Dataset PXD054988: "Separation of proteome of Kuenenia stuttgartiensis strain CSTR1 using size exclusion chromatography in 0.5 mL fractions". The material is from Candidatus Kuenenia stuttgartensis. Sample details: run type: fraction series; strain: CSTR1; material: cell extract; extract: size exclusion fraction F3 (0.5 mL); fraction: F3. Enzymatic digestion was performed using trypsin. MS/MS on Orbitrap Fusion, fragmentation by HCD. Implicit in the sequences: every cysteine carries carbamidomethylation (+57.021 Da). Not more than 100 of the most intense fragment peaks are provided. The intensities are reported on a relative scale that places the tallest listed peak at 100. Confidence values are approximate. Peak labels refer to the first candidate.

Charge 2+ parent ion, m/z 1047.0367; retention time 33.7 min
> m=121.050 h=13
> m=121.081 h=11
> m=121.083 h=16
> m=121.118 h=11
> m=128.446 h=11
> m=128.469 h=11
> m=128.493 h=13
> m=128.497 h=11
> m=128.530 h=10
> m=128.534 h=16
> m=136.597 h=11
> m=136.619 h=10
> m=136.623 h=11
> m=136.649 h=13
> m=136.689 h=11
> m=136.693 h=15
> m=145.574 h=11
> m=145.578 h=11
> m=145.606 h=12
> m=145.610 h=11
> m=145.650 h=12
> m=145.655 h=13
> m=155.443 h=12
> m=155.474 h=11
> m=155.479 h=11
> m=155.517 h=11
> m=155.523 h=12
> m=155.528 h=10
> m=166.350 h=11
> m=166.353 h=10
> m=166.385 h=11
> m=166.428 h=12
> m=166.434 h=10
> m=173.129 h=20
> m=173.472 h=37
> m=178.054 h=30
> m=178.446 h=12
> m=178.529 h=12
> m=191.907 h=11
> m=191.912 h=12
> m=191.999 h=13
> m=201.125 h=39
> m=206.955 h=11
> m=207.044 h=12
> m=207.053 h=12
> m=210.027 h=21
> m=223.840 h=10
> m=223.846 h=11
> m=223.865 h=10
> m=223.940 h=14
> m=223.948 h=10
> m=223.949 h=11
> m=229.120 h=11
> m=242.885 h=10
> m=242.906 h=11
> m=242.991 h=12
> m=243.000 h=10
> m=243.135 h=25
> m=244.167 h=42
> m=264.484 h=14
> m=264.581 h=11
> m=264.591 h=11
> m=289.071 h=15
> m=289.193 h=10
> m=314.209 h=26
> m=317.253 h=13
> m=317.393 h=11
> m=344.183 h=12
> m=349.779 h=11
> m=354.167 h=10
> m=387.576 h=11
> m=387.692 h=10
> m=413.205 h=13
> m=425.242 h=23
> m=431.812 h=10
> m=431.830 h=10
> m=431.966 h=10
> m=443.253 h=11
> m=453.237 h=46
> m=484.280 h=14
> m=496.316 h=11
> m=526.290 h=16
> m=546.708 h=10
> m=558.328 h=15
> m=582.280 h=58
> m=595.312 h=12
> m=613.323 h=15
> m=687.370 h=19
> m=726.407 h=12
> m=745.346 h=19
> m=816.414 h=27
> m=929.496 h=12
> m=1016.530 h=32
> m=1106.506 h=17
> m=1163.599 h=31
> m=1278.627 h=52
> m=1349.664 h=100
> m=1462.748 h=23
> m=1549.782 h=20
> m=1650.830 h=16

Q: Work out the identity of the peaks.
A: 173.129 a2+, 201.125 b2+, 244.167 y2+, 314.209 b3+, 344.183 int LET, 425.242 b4-H2O+, 443.253 b4+, 526.290 b5-H2O+, 558.328 y5+, 613.323 b6-H2O+, 687.370 y6+, 726.407 b7-H2O+, 816.414 y7+, 929.496 y8+, 1016.530 y9+, 1163.599 y10+, 1278.627 y11+, 1349.664 y12+, 1462.748 y13+, 1549.782 y14+, 1650.830 y15+

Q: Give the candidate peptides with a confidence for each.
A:
1. SLLETSIADFSIEESNLPK [confident]

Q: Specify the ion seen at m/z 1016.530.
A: The signal at m/z 1016.530 corresponds to y9+, namely the last 9 residues (SIEESNLPK), charge 1+.

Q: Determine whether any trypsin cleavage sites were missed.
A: The peptide contains none.

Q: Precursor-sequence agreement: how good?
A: Calc. m/z 1047.0361, error +0.6 ppm.

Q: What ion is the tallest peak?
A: mz=1349.664; ion=y12+; description=the last 12 residues (ADFSIEESNLPK), charge 1+